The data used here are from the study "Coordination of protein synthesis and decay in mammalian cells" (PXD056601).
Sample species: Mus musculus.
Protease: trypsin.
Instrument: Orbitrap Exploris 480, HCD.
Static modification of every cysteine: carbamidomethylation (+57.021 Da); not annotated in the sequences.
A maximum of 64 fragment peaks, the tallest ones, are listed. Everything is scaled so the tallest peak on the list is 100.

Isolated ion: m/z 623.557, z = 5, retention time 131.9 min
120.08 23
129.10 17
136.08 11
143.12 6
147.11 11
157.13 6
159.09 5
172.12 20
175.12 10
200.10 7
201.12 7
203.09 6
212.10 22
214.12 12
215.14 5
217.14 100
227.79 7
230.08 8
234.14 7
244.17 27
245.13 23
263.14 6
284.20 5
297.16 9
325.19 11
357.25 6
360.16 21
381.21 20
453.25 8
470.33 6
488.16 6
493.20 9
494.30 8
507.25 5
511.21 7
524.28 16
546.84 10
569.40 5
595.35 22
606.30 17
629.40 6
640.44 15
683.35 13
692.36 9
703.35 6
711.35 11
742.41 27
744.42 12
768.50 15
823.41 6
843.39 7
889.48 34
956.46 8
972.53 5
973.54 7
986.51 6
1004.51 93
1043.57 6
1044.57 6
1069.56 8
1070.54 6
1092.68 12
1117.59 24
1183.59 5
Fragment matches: y(1) = 147.11; y(2) = 244.17; y(3) = 357.25; y(4) = 470.33; y(5) = 569.40; y(6) = 640.44; y(7) = 768.50; y(10) = 1092.68; y(10)++ = 546.84; b(2) = 230.08; b(4) = 488.16; b(7) = 843.39; b(8) = 956.46; b(9) = 1069.56; b(11) = 1183.59; b(13)++ = 692.36; y(1)-H2O = 129.10; b(13)-H2O++ = 683.35
Peptide call: NDEELNKLLGGVTIAQGGVLPNIQAVLLPK, probability 99%
Modifications: none
Elemental formula: C139H237N37O43
Intensity explained: 21%
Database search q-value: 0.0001
Order not fixed by the main ion series: N1-D2, L5-K7, V12-T13, I14-L20, P21-I23